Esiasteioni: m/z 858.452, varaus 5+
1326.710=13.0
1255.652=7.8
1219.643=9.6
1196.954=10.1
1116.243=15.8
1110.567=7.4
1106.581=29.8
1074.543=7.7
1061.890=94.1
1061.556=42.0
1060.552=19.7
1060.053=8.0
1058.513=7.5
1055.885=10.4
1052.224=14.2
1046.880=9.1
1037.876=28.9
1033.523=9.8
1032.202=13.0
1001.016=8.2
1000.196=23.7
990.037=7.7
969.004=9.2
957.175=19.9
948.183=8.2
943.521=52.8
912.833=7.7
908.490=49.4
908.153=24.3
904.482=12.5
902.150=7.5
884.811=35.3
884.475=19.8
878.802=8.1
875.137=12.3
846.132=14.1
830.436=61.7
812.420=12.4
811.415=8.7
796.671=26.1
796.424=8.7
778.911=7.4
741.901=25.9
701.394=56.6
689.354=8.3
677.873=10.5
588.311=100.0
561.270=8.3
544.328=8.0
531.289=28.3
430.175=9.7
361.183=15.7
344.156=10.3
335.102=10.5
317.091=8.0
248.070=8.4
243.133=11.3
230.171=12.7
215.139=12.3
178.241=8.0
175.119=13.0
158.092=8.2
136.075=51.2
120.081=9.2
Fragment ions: y6 (588.31), b24+++ isotope (1061.89), y8 (830.44), y7 (701.39), y9 (943.52), imm. Y (136.08), b20+++ isotope (908.49), b24+++ (1061.56), b19+++ isotope (884.81), y10 (1106.58), b23+++ (1037.88), y5 (531.29), b11++ (741.90), b20+++ (908.15), b21+++ (957.18), b19+++ (884.48), y3 (361.18), b18+++ (846.13), y1 (175.12), tag ion (230.17), b14++ (904.48), y8-H2O (812.42), int EL-CO (215.14), int EL (243.13), b3 (335.10), b10++ (677.87), y3-NH3 (344.16), b16++ (1033.52), b4-H2O (430.18), b15++ (969.00), imm. F (120.08), b7 (811.42), b2 (248.07), b5 (561.27), b16+++ (689.35), y1-NH3 (158.09), b3-H2O (317.09), int GK(+229.16)E (544.33)
ID: C(+57.02)SSILLHGK(+229.16)EQPLDEELK(+229.16)DAFQNAYLELGGLGER [very high, 99%]
Explained intensity: 77% | Bonds covered: 22 of 33 | Source protein: Sodium/potassium-transporting ATPase subunit alpha (ATP1A1, A0ABI8A2Q4) | Protein's organism: Felis catus | Observed mass: 4287.224 Da | Stretches of unproven order: C1-S2, L6-H7, G8-E10, P12-D14, L17-K18, Q22-N23, G30-L31, G32-E33

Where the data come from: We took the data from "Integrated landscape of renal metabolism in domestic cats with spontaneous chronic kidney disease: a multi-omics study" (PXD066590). The sample was sourced from Felis catus. The sample: material: kidney medulla. Protease: trypsin. Which instrument? Orbitrap Fusion Lumos.